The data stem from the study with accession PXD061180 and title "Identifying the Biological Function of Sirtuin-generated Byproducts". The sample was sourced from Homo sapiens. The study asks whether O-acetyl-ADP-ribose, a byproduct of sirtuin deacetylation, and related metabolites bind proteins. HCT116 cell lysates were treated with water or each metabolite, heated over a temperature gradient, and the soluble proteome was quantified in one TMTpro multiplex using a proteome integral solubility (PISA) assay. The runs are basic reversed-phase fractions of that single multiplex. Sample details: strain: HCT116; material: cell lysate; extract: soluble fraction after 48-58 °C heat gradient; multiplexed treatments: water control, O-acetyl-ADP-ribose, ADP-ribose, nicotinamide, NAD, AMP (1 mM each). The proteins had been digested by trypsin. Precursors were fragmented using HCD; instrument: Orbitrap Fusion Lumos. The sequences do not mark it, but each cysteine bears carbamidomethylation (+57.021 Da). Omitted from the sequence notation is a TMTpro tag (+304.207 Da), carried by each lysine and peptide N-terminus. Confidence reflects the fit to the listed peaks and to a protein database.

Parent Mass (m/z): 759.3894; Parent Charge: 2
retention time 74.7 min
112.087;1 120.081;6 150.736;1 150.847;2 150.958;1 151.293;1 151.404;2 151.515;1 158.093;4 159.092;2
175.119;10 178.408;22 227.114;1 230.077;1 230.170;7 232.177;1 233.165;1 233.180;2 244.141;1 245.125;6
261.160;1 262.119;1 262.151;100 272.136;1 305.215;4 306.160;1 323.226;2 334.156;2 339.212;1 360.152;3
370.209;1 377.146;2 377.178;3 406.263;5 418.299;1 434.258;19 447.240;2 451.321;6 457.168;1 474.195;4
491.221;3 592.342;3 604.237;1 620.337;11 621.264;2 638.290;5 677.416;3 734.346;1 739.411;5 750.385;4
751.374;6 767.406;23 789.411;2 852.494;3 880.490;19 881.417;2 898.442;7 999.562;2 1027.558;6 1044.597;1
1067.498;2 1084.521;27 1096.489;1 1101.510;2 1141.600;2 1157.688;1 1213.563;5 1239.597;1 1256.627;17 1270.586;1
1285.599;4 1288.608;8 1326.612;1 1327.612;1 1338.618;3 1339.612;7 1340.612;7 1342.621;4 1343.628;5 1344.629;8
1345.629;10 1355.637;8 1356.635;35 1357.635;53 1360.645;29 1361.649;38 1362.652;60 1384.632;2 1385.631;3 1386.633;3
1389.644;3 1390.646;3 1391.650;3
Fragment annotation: 175.119 y1 +R; 262.151 y2 +S; 377.178 y3 +D; 491.221 y4 +N; 638.290 y5 +F; 751.374 y6 +L; 898.442 y7 +F; 1084.521 y8 +W; 434.258 b1 +E; 620.337 b2 +W; 767.406 b3 +F; 880.490 b4 +L; 1027.558 b5 +F; 1141.600 b6 +N; 1256.627 b7 +D; 158.093 y1-NH3; 244.141 y2-H2O; 245.125 y2-NH3; 360.152 y3-NH3; 474.195 y4-NH3; 621.264 y5-NH3; 734.346 y6-NH3; 881.417 y7-NH3; 1067.498 y8-NH3; 1239.597 b7-NH3; 406.263 a1; 592.342 a2; 739.411 a3; 852.494 a4; 999.562 a5; 750.385 precursor-H2O(2+); 230.077 ND internal; 233.165 FL-CO internal; 261.160 FL internal; 262.119 FN internal; 306.160 WF-CO internal; 334.156 WF internal; 377.146 FND internal; 447.240 WFL internal; 112.087 Imm-R-NH3; 120.081 Imm-F; 159.092 Imm-W; 305.215 intact tag
Shortlist:
1. EWFLFNDSR: almost certain
Chemical formula: C65[13C]7H101N15[15N]2O19
Theoretical neutral mass: 1516.7635 Da
Error: +0.5 ppm
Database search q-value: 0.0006
Source protein: Ubiquitin carboxyl-terminal hydrolase 38 (USP38, Q8NB14)
Location: 912-920